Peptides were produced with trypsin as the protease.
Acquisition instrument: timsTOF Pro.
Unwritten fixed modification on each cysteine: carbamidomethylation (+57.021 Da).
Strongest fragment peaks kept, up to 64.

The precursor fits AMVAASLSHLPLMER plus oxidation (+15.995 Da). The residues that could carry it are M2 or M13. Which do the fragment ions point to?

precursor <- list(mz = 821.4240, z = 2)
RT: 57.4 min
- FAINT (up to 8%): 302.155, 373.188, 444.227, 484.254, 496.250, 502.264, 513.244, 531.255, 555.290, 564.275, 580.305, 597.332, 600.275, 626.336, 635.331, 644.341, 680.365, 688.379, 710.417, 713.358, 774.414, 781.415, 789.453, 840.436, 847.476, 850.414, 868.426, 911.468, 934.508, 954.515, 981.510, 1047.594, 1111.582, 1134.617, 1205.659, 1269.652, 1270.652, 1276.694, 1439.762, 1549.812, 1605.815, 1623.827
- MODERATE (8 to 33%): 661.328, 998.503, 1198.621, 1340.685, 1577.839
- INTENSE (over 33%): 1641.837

Placement on M13 fits y5 at 661.328, y8 at 998.503 and y10 at 1198.621; placement on M2 does not. Modification site M13, peptide AMVAASLSHLPLM(ox)ER.

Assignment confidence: confident
Assignments:
- 302.155: b3
- 373.188: b4
- 444.227: b5
- 513.244: b6-H2O
- 531.255: b6
- 564.275: y4
- 597.332: y5-CH4SO
- 626.336: b7-H2O
- 635.331: y11(2+)
- 644.341: b7
- 661.328: y5
- 710.417: y6-CH4SO
- 713.358: b8-H2O
- 774.414: y6
- 840.436: a9
- 847.476: y7-CH4SO
- 850.414: b9-H2O
- 868.426: b9
- 911.468: y7
- 934.508: y8-CH4SO
- 981.510: b10
- 998.503: y8
- 1047.594: y9-CH4SO
- 1111.582: y9
- 1134.617: y10-CH4SO
- 1198.621: y10
- 1205.659: y11-CH4SO
- 1269.652: y11
- 1276.694: y12-CH4SO
- 1340.685: y12
- 1439.762: y13
- 1641.837: prec